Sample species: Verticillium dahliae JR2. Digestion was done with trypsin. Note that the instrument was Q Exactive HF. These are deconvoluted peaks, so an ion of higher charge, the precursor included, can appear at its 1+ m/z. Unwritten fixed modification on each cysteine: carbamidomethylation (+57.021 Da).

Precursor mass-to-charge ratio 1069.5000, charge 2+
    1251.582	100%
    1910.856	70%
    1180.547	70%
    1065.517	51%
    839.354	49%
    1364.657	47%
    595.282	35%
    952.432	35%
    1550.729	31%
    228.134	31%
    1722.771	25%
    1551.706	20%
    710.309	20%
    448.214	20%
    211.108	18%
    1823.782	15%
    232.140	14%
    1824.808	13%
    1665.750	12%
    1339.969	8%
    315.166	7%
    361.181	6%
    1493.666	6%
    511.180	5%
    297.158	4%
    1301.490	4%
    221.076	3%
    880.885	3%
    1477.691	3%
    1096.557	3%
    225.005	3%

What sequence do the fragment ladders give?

A precursor at m/z 1069.5000 with charge 2+ means a neutral mass of 2136.985 Da.

y series, C-terminal end first, starting from the mass of water plus a proton (19.018):
y2 232.140: +213.122 = a gap (could be G + R, or N + V, in either order)
y3 361.181: +129.041 = E
y4 448.214: +87.033 = S
y5 595.282: +147.068 = F
y6 710.309: +115.027 = D
y7 839.354: +129.045 = E
y8 952.432: +113.078 = L/I
y9 1065.517: +113.085 = L/I
y10 1180.547: +115.030 = D
y11 1251.582: +71.035 = A
y12 1364.657: +113.075 = L/I
y(n) 1550.729: +186.072 = a gap (could be W, or A + D, or E + G, in either order)
y(n) 1665.750: +115.021 = D
y(n) 1722.771: +57.021 = G
y(n) 1910.856: +188.085 = a gap (could be S + T, in either order)
From the last y ion up to MH+: 227.14 = a gap (could be A + R, or L/I + N, or Q + V, in either order)

Series: b; read from: N-terminus; start: a proton (1.007):
b2 228.134: +227.127 = a gap (could be A + R, or L/I + N, or Q + V, in either order)
b3 315.166: +87.032 = S

Across the two ladders, b 315.166 to the complement of y 1722.771: 101.06 = T

What the steps support is [227.127 Da]STGD[186.072 Da]LADLLEDFSE[213.122 Da]; they leave the rest open. I and L are not distinguished.

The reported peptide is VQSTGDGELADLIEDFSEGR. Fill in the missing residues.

227.127 Da is VQ, whose residues add up to 227.127.
186.072 Da is GE, whose residues add up to 186.064.
213.122 Da is GR, whose residues add up to 213.123.
The whole peptide comes to 2136.981 Da, against 2136.985 measured.

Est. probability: 99%
Assigned peaks: y2 (232.140) | y3 (361.181) | y4 (448.214) | y5 (595.282) | y6 (710.309) | y7 (839.354) | y8 (952.432) | y9 (1065.517) | y10 (1180.547) | y11 (1251.582) | y12 (1364.657) | y14 (1550.729) | y15 (1665.750) | y16 (1722.771) | y18 (1910.856) | b2 (228.134) | b3 (315.166) | b2-NH3 (211.108) | b3-H2O (297.158)